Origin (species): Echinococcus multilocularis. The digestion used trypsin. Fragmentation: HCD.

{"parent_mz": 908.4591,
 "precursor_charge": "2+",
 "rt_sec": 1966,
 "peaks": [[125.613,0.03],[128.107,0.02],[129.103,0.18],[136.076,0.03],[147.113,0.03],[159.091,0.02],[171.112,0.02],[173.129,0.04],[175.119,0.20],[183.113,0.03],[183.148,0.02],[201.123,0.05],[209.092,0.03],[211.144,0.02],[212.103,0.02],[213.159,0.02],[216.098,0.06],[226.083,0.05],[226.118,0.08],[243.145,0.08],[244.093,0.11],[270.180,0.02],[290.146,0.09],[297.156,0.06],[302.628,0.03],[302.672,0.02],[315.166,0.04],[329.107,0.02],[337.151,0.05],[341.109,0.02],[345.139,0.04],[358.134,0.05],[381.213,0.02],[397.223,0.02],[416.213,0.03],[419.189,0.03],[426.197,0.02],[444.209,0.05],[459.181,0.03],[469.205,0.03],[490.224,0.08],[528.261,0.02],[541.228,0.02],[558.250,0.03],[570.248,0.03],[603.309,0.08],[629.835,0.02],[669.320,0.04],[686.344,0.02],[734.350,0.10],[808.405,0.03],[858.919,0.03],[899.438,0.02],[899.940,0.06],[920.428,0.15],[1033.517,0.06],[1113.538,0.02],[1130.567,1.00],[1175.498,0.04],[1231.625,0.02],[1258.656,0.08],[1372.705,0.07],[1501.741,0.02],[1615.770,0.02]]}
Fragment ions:
175.119  y1 +R
290.146  y2 +D
419.189  y3 +E
490.224  y4 +A
603.309  y5 +L
734.350  y6 +M
920.428  y7 +W
1033.517  y8 +I
1130.567  y9 +P
1258.656  y10 +K
629.835  y10++
1372.705  y11 +N
1501.741  y12 +E
808.405  y13++ +N
858.919  y14++ +T
201.123  b2 +VT
315.166  b3 +N
444.209  b4 +E
558.250  b5 +N
686.344  b6 +K
1113.538  y9-NH3
183.113  b2-H2O
297.156  b3-H2O
426.197  b4-H2O
541.228  b5-NH3
669.320  b6-NH3
173.129  a2
416.213  a4
899.940  parent-NH3++
183.148  internal-PI-CO
211.144  internal-PI
216.098  internal-TN
226.083  internal-NE-H2O
243.145  internal-NK
244.093  internal-NE
345.139  internal-TNE
358.134  internal-NEN
397.223  internal-PIW
459.181  internal-TNEN
528.261  internal-PIWM
159.091  immonium W
Proposed peptide: VTNENKPIWMLAEDR
Certainty: very high, 99%
Modifications: none
Chemical formula: C79H126N22O25S
Mass error: +2.8 ppm
Explained intensity: 79%
Bonds covered: 14 of 14
From protein: Kinesin light chain (EmuJ_000211900, A0A087W1F0)
Protein positions: 398-412
Protein's organism: Echinococcus multilocularis